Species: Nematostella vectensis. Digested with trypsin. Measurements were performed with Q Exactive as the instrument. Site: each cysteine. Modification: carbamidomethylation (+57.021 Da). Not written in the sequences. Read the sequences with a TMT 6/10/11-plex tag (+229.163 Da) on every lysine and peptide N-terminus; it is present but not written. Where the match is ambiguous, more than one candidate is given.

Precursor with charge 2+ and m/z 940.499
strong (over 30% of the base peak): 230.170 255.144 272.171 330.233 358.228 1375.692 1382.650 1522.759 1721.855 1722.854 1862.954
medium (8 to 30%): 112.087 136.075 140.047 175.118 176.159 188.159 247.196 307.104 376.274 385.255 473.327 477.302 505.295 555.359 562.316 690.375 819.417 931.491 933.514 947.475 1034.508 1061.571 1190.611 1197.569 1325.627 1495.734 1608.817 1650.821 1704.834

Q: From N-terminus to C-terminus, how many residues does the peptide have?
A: Residues: 14.

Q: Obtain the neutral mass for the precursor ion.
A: 1878.983 Da, where the mass equals 2 times (m/z − 1.00728).

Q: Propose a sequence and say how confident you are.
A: QFGQEQSYQGIIPR (high)

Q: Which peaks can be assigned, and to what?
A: 112.087 immonium R-NH3, 136.075 immonium Y, 175.118 y_1, 230.170 intact tag, 255.144 y_2-NH3, 272.171 y_2, 330.233 a_1, 358.228 b_1, 385.255 y_3, 477.302 a_2, 505.295 b_2, 555.359 y_5, 562.316 b_3, 690.375 b_4, 819.417 b_5, 931.491 prec-H2O^2, 933.514 y_8, 947.475 b_6, 1034.508 b_7, 1061.571 y_9, 1190.611 y_10, 1197.569 b_8, 1325.627 b_9, 1375.692 y_12, 1382.650 b_10, 1495.734 b_11, 1522.759 y_13, 1608.817 b_12

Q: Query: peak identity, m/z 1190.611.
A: The m/z 1190.611 peak is y_10, meaning the last 10 residues (EQSYQGIIPR), charge 1+.

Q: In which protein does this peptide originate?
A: PH domain-containing protein (NEMVEDRAFT_v1g237950, A7RFX0), residues 279 to 292.

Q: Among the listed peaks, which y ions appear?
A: y1, y2, y3, y5, y8, y9, y10, y12 and y13.

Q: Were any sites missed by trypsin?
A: The peptide contains none.